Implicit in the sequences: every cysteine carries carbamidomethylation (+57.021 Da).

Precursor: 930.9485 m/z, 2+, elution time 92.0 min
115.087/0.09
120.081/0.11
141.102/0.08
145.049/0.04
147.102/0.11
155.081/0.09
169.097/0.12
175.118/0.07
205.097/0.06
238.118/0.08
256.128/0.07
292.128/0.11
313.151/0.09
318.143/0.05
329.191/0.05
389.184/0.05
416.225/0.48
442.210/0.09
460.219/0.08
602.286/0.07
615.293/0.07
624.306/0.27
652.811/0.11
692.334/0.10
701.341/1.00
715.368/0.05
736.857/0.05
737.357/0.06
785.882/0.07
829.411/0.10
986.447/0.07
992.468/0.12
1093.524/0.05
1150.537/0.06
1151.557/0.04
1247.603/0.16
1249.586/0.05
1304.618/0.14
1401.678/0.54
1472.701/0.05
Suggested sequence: FGSPAPGPGTYNLADSGPR
Match probability: 0.99
Alternatives: none in contention
Mods: none | Theoretical neutral mass: 1859.8802 Da | Precursor mass error: +1.2 ppm | Protein match: Uncharacterized protein (CHLRE_09g415650v5, A0A2K3DFZ1) | Protein positions: 216-234 | Order not fixed by the main ion series: F1-G2, A14-D15, G17-P18
Assigned peaks:
y1	175.12
y3	329.19
y4	416.23
y6	602.29
y7	715.37
y8	829.41
y9	992.47
y10	1093.52
y11	1150.54
y12	1247.60
y12++	624.31
y13	1304.62
y13++	652.81
y14	1401.68
y14++	701.34
y15	1472.70
y15++	736.86
b2	205.10
b3	292.13
b4	389.18
b5	460.22
y12-H2O++	615.29
y14-H2O++	692.33
b5-H2O	442.21
PA-CO internal	141.10
PG internal	155.08
PA internal	169.10
SPA-H2O internal	238.12
SPA internal	256.13
GSPA internal	313.15
immonium F	120.08
y15++ M+1	737.36

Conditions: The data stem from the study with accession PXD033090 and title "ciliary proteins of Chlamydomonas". Sampled organism(s): Chlamydomonas reinhardtii. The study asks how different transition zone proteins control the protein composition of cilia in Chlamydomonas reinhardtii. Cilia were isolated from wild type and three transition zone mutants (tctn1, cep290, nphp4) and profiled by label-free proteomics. Sample conditions: strain: 21gr (CC-1690, mt+); genotype: wild type; material: cilia. The enzyme used for digestion was trypsin. Instrument: Q Exactive HF, HCD.